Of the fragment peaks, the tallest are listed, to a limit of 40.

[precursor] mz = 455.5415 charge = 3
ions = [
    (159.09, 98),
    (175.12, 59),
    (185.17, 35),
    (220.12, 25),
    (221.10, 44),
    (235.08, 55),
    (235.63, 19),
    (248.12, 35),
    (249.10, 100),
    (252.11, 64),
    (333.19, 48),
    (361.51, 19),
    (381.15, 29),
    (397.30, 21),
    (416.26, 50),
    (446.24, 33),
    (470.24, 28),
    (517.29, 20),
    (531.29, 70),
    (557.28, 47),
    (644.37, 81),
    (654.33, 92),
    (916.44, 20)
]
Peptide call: NHEGSWPSHGTR
Probability correct: 0.99
Other contenders: none found
Calculated monoisotopic mass: 1363.6018 Da
Mass error: +0.7 ppm
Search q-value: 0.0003
Observed mass: 1363.603 Da
Specificity: one end was not made by the enzyme
Residues the ladder does not order: N1-H2, G4-W6, G10-T11
Peak identities: 175.12 = y1, 333.19 = y3, 470.24 = y4, 235.63 = y4²⁺, 557.28 = y5, 654.33 = y6, 252.11 = b2, 381.15 = b3, 235.08 = b2-NH3, 159.09 = imm(W)

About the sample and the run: Derived from Homo sapiens. The digest was prepared with trypsin. Instrument used: Q Exactive HF. Charge deconvolution was applied to those fragments whose charge was readable.